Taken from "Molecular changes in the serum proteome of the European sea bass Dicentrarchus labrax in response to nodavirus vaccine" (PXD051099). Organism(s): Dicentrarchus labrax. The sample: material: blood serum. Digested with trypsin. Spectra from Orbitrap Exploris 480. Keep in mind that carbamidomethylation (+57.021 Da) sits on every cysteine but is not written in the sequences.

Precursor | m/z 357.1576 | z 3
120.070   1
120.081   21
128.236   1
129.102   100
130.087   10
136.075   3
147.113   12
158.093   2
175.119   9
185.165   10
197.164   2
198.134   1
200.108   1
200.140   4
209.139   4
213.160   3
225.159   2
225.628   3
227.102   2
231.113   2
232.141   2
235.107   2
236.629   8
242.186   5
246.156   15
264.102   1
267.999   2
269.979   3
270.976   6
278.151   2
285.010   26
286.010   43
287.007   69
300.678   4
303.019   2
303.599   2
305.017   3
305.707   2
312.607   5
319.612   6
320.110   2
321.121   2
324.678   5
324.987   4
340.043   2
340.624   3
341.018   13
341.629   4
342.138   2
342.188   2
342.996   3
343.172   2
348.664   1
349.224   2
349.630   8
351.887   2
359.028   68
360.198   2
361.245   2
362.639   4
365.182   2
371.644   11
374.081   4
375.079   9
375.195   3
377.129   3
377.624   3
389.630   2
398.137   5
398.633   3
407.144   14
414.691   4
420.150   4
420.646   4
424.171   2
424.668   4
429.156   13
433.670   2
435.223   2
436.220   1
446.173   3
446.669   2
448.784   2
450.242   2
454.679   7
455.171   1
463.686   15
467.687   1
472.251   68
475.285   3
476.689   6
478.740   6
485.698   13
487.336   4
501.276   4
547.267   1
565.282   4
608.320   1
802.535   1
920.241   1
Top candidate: VLDTNEQGR with a calcium ion in place of two protons (+37.947 Da) (unlocalised) (confidence 0.40)
Precursor neutral mass: 1068.451 Da
Fragment ions:
y1-17: 158.093
y1: 175.119
a2: 185.165
b2: 213.160
y2: 232.141
y4^2: 264.102
y5-17^2: 312.607
y5^2: 321.121
y3-18: 342.188
y3-17: 343.172
y3: 360.198
y6-18^2: 362.639
y6^2: 371.644
y7-18^2: 420.150
y7-17^2: 420.646
y7^2: 429.156
y8-18^2: 476.689
y8^2: 485.698